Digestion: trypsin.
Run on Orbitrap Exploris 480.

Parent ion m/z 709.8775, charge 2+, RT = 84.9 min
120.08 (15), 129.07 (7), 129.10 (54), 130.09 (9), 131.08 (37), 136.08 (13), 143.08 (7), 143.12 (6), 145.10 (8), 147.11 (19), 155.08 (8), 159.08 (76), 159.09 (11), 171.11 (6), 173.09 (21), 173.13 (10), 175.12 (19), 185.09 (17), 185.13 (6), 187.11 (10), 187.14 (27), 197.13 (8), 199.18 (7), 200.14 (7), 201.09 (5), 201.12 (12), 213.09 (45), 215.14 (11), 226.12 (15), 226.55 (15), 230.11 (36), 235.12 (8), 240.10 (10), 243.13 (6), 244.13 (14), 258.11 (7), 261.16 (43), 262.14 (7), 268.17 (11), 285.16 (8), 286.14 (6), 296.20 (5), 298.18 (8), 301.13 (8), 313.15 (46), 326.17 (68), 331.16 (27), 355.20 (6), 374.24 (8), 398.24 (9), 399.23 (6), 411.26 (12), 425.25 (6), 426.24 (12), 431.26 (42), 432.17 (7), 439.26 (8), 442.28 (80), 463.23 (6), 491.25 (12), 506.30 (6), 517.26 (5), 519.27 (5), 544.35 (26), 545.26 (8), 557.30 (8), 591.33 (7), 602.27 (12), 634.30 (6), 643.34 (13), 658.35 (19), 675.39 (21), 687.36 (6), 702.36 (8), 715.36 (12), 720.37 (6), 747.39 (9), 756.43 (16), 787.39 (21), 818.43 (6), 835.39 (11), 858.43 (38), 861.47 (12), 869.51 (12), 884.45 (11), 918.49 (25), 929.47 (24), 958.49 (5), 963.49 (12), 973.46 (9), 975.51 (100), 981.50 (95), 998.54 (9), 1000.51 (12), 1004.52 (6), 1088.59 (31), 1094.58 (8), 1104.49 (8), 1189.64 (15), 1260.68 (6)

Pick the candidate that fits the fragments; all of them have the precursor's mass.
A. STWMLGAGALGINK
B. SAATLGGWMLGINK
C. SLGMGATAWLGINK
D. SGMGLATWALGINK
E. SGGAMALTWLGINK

SAATLGGWMLGINK, option B. Matching the b and y ions to the spectrum gives 5 for A, 15 for B, 6 for C, 5 for D and 5 for E.

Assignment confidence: very strong, 99%
Labelled peaks: y9 (975.51); b2 (159.08); y1-H2O (129.10); b4-H2O (313.15); y2 (261.16); y4 (431.26); a2 (131.08); b3 (230.11); y10 (1088.59); b4 (331.16); y5 (544.35); y8 (918.49); y6 (675.39); y1 (147.11); y11 (1189.64); y2-NH3 (244.13); y7 (861.47); b5-H2O (426.24); imm W (159.09); y1-NH3 (130.09); LGIN internal (398.24); y3 (374.24); GGW internal (301.13); GIN internal (285.16); y12 (1260.68); y9-NH3 (958.49)